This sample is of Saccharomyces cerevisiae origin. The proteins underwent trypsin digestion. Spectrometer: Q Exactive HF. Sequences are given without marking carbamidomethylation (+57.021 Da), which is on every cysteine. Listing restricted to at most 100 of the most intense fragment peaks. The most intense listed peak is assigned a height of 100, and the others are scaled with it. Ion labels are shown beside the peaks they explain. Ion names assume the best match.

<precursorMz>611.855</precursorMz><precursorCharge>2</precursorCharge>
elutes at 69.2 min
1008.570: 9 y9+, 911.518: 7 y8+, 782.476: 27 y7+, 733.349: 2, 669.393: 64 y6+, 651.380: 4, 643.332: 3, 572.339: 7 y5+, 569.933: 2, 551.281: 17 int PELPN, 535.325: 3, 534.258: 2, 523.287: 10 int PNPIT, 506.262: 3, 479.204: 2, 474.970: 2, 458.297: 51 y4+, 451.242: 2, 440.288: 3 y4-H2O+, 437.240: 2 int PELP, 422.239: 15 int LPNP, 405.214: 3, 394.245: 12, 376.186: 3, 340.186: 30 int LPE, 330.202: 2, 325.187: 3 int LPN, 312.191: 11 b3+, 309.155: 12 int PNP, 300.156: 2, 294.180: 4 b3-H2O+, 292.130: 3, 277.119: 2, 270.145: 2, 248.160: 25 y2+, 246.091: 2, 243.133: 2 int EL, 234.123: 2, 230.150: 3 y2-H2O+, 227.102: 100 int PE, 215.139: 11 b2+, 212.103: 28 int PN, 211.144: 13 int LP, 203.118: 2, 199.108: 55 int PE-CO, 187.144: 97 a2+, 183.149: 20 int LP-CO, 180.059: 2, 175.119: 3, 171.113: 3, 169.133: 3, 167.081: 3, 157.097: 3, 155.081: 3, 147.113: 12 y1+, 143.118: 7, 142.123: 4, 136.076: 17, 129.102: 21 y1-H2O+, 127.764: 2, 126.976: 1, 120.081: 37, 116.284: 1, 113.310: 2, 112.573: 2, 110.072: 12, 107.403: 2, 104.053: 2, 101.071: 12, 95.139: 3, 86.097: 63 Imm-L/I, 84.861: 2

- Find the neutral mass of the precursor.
  Computed: 1221.695 Da. Method: (m/z − 1.00728) × 2.

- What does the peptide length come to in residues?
  Residue count: 11.

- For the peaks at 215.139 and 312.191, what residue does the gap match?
  Gap 97.052: proline (P), residue mass 97.053.

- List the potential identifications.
  TLPELPNPITK
Estimated confidence: very strong

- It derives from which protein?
  Carbamoyl phosphate synthase arginine-specific large chain (CPA2, P03965), residues 349 to 359.

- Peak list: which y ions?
  y1, y2, y4, y5, y6, y7, y8 and y9.

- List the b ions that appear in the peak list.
  b2 and b3.

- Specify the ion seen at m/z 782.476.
  The peak at m/z 782.476 is the ion y7+, which here means the last 7 residues (LPNPITK), charge 1+.